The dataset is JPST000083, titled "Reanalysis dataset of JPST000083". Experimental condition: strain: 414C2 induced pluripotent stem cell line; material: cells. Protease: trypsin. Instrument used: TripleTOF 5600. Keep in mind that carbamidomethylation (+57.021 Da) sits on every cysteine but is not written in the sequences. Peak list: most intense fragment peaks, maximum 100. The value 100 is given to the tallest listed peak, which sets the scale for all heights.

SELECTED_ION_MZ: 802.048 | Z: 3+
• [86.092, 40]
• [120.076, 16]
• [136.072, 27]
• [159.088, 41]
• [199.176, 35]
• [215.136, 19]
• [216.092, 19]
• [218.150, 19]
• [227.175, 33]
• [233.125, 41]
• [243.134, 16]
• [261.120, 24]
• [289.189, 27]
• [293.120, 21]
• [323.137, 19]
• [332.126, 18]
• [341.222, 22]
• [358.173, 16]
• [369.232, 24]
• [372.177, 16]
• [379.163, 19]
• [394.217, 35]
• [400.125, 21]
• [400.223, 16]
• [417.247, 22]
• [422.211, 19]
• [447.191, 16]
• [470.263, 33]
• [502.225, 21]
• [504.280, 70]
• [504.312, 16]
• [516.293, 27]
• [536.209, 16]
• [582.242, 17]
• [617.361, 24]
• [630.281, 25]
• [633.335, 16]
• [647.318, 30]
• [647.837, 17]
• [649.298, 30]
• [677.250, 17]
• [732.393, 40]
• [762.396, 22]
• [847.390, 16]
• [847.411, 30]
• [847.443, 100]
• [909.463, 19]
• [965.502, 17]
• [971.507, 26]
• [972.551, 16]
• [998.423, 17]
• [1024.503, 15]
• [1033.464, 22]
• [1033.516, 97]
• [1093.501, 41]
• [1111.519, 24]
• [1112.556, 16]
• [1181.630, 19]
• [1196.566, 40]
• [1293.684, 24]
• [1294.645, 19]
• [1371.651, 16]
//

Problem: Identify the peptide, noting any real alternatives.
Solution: ILAGDYEFDSPYWDDISQAAK
How sure: 99%

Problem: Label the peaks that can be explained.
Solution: 218.15 y2+, 227.18 b2+, 289.19 y3+, 358.17 int(SQAA), 400.22 y4-NH3+, 417.25 y4+, 447.19 int(FDSP), 470.26 b5+, 504.28 y5+, 617.36 y6+, 633.34 b6+, 647.32 y11++, 732.39 y7+, 847.41 y8+, 1093.50 b10-H2O+, 1196.57 y10+